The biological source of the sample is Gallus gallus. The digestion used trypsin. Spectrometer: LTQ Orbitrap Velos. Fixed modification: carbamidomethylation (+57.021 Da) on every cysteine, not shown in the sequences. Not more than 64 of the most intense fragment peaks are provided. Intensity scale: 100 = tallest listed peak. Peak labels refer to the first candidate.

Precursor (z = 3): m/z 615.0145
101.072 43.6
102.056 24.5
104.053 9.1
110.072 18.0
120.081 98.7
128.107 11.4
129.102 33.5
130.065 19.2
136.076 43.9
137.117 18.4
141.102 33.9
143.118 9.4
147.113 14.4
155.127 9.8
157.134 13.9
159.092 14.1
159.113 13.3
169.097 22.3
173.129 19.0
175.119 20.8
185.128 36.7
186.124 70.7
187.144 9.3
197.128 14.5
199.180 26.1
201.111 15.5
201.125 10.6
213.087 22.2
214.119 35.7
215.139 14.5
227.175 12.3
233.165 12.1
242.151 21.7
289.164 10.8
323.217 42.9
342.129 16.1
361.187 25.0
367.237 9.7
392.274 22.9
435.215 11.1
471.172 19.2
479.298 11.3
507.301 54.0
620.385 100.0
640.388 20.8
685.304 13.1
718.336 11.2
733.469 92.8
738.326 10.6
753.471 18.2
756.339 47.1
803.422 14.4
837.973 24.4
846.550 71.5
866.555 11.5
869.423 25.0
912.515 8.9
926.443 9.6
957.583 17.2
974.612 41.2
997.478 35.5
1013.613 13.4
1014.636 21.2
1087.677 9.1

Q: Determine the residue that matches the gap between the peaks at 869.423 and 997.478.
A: A gap of 128.055 fits glutamine (Q), residue mass 128.059.

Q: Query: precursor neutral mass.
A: From (m/z − 1.00728) × 3 we get 1842.022 Da.

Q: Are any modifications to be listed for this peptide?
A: Yes. The peptide carries the following: a heavy SILAC label on K15 and a heavy SILAC label on R16.

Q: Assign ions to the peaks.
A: y1 = 185.128 | y3 = 392.274 | y4 = 507.301 | y5 = 620.385 | y6 = 733.469 | y6++ = 367.237 | y7 = 846.550 | y8 = 974.612 | y14++ = 837.973 | b2 = 169.097 | b7 = 756.339 | b8 = 869.423 | b9 = 997.478 | y8-NH3 = 957.583 | y8-NH3++ = 479.298 | b7-H2O = 738.326 | a2 = 141.102 | TL-CO internal = 187.144 | TL-H2O internal = 197.128 | LI-CO internal = 199.180 | PD internal = 213.087 | TL internal = 215.139 | LI internal = 227.175 | IQ internal = 242.151 | PDE internal = 342.129 | PDEE internal = 471.172 | PDEETL internal = 685.304 | Imm-Q = 101.072 | Imm-E = 102.056

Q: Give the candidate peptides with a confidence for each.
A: APDEETLIQLLIDAK(+8)R(+10)
Confidence: 99%
Other possibilities: none